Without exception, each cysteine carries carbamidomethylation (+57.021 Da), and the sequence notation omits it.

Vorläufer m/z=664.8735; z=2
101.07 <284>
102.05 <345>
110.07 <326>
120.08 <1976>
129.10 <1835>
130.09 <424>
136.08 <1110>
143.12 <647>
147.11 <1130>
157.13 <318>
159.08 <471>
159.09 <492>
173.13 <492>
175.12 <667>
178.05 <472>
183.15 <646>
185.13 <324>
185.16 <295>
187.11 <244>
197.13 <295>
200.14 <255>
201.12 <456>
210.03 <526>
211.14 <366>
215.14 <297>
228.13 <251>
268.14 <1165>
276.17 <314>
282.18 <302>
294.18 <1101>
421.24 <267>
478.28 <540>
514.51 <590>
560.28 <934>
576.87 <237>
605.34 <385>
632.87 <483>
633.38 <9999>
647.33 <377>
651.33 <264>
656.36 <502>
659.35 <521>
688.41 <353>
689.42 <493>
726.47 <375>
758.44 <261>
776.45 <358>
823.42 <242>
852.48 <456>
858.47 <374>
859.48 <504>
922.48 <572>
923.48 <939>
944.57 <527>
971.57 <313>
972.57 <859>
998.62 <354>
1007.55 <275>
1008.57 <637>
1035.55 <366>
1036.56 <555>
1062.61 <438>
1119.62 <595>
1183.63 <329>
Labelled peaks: {"147.11": "y1", "294.18": "y2", "268.14": "b2", "478.28": "b4", "688.41": "b6", "922.48": "b8", "1035.55": "b9", "129.10": "y1-H2O", "130.09": "y1-NH3", "276.17": "y2-H2O", "971.57": "b9-CH4SO", "632.87": "precursor-CH4SO 2+", "656.36": "precursor-NH3 2+", "101.07": "imm(Q)", "120.08": "imm(F)"}
ID: [Gln->pyro-Glu]-QRPIPLSM[Oxidation]IFK
P(correct): 99%
Also possible: none found
Mods: cyclisation to pyroglutamate on the N-terminus and oxidation on M8
Molecular formula: C62H101N15O15S
Intensity explained: 26%
Species: Mus musculus

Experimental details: The sample derives from Mus musculus. The sample: material: keratinocytes; genotype: Cre-inducible TurboID-MAP3K1 transgenic. Digested with trypsin. Recorded with HCD fragmentation (instrument: Orbitrap Eclipse).